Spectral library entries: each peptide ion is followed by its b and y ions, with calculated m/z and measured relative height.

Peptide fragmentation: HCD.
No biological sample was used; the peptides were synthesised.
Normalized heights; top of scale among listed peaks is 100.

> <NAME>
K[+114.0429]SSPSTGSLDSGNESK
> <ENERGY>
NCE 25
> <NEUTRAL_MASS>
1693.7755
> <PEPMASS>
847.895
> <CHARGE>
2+
mz	norm. int. [%]	label
147.113	4.0	y1
234.145	14.0	y2
330.177	33.0	b2
363.187	4.0	y3
417.209	69.0	b3
477.230	6.0	y4
534.252	6.0	y5
601.294	7.0	b5
621.284	26.0	y6
639.794	4.0	y13++
683.310	21.0	y14++
702.342	7.0	b6
736.311	10.0	y7
759.363	3.0	b7
846.395	4.0	b8
849.395	8.0	y8
936.427	11.0	y9
959.479	8.0	b9
993.448	23.0	y10
1074.506	18.0	b10
1094.496	19.0	y11
1161.538	4.0	b11
1181.528	9.0	y12
1218.560	3.0	b12
1278.581	100.0	y13
1365.613	51.0	y14
1452.645	10.0	y15
1461.645	8.0	b14

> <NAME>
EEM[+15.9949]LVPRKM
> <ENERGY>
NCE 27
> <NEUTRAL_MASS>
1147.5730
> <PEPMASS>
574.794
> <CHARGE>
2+
mz	norm. int. [%]	label
150.058	4.0	y1
259.092	6.7	b2
406.128	9.3	b3
445.751	21.3	y7++
500.268	4.0	b8++
519.212	8.0	b4
531.307	100.0	y4
618.280	5.3	b5
630.376	30.7	y5
743.460	17.3	y6
890.495	9.3	y7

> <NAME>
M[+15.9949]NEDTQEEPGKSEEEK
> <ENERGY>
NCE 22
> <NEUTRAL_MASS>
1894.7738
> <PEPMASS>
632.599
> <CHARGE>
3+
mz	norm. int. [%]	label
262.086	38.5	b2
276.155	25.6	y2
391.128	28.2	b3
452.225	48.7	y8++
506.155	10.3	b4
516.746	25.6	y9++
581.267	17.9	y10++
607.203	5.1	b5
645.296	23.1	y11++
695.820	33.3	y12++
753.334	89.7	y13++
810.820	23.1	b14++
817.855	100.0	y14++
864.304	10.3	b7
874.876	38.5	y15++
903.442	15.4	y8
993.347	10.3	b8

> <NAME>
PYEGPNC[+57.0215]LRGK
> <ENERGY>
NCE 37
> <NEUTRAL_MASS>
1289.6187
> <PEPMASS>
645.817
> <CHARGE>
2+
mz	norm. int. [%]	label
147.113	4.0	y1
204.134	4.0	y2
261.123	50.0	b2
360.235	5.0	y3
390.166	15.0	b3
422.727	9.0	y7++
447.187	4.0	b4
451.237	20.0	y8++
473.319	6.0	y4
515.759	5.0	y9++
597.290	7.0	y10++
633.350	10.0	y5
747.393	9.0	y6
844.446	34.0	y7
901.467	100.0	y8
1030.510	81.0	y9
1193.573	40.0	y10